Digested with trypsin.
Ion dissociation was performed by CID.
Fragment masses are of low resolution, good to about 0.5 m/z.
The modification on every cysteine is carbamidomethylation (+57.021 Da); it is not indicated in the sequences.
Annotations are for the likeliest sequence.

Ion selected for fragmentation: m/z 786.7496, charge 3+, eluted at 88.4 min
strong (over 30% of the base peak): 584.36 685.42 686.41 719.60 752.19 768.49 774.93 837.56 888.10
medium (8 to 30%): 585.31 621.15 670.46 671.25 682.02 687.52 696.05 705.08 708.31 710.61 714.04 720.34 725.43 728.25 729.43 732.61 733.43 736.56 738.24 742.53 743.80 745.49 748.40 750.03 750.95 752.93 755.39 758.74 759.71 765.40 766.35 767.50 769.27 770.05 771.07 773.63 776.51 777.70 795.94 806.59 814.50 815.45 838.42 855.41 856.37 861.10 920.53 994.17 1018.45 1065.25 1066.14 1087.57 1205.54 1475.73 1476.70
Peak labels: 584.36 is y5; 685.42 is y6 +T; 752.19 is y13²⁺; 1087.57 is y19²⁺; 742.53 is b7; 855.41 is b8 +I; 1018.45 is b9 +Y; 1475.73 is b13; 837.56 is b15²⁺ +VV; 888.10 is b16²⁺ +T; 585.31 is y5+i; 686.41 is y6+i; 856.37 is b8+i; 1476.70 is b13+i
Rank 1: AIPSIMEIYNLDDVVTPAQLR (high)
Modifications: none; Calculated mass: 2357.2301 Da; Error: -1.3 ppm; Explained intensity: 36%; Bond coverage: 7 of 20; Residues the ladder does not order: A1-I2, P3-E7, N10-D13, P17-R21